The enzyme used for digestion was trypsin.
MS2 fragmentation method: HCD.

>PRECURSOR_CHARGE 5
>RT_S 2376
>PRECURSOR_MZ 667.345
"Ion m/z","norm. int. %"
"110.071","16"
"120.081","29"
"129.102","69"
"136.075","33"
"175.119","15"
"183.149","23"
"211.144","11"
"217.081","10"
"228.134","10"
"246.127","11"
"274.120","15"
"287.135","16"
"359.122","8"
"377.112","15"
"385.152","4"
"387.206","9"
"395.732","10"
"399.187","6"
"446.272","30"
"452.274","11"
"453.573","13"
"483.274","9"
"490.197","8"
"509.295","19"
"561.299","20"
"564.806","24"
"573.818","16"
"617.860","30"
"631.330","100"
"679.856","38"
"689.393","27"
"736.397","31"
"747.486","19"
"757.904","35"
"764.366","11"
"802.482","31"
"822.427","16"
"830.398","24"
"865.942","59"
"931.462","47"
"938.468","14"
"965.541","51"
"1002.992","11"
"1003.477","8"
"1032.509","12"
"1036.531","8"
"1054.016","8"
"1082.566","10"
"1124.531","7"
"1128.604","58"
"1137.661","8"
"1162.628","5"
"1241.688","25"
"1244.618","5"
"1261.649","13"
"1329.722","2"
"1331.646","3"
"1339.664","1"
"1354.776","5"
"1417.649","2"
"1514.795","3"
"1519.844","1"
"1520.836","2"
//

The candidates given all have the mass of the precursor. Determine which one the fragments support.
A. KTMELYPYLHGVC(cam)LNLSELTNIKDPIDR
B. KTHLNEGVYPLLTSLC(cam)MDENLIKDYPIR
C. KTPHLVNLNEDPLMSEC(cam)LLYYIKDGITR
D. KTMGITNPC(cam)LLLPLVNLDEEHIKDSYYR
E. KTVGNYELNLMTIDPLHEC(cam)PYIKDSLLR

Final answer: C, KTPHLVNLNEDPLMSEC(cam)LLYYIKDGITR.

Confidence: very strong
Marked peaks:
* 110.071 = imm(H)
* 136.075 = imm(Y)
* 175.119 = y1
* 183.149 = internal-PL-28
* 211.144 = internal-PL
* 217.081 = internal-SE
* 228.134 = internal-NL
* 246.127 = internal-C(cam)L-28
* 274.120 = internal-C(cam)L
* 359.122 = internal-NED
* 377.112 = internal-SEC(cam)
* 387.206 = internal-C(cam)LL
* 395.732 = b7(2+)
* 446.272 = y4
* 452.274 = b8(2+)
* 453.573 = b12(3+)
* 483.274 = y8(2+)
* 490.197 = internal-SEC(cam)L
* 509.295 = b9(2+)
* 561.299 = y5
* 564.806 = y9(2+)
* 573.818 = b10(2+)
* 631.330 = b11(2+)
* 679.856 = b12(2+)
* 689.393 = y6
* 736.397 = b13(2+)
* 757.904 = y12(2+)
* 802.482 = y7
* 822.427 = y13(2+)
* 865.942 = y14(2+)
* 931.462 = y15(2+)
* 965.541 = y8
* 1036.531 = y17(2+)
* 1128.604 = y9
* 1241.688 = y10
* 1244.618 = b11-17
* 1261.649 = b11
* 1354.776 = y11
* 1514.795 = y12